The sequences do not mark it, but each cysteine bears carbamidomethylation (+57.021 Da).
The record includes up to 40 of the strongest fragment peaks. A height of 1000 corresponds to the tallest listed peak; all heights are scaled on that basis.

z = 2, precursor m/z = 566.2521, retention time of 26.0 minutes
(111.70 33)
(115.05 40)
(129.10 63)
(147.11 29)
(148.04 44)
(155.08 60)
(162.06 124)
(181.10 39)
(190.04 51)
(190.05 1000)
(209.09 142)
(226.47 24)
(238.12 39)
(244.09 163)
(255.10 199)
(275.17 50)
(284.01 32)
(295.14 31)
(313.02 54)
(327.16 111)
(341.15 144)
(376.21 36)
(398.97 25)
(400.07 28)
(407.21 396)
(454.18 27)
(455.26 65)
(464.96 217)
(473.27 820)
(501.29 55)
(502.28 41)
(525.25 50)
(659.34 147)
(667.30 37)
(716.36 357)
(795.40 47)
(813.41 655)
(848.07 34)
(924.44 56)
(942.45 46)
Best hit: [Acetyl]-M[Oxidation]EPGGEPTGAK
Certainty: 99%
Competing matches: none
Formula: C46H74N12O19S; Species: Homo sapiens; Precursor neutral mass: 1130.490 Da
Fragment ions: y1 (147.11), y3 (275.17), y4 (376.21), y5 (473.27), y7 (659.34), y8 (716.36), y9 (813.41), y9(2+) (407.21), y10 (942.45), b1 (190.05), y1-H2O (129.10), y5-H2O (455.26), y9-H2O (795.40), y10-H2O (924.44), b2-CH4SO (255.10), a1 (162.06), internal GG (115.05), internal PG (155.08), internal GGE (244.09), internal PTGA (327.16), internal EPGG (341.15)

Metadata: The sample under study is from Homo sapiens. The protease used was trypsin. Precursors were fragmented using HCD.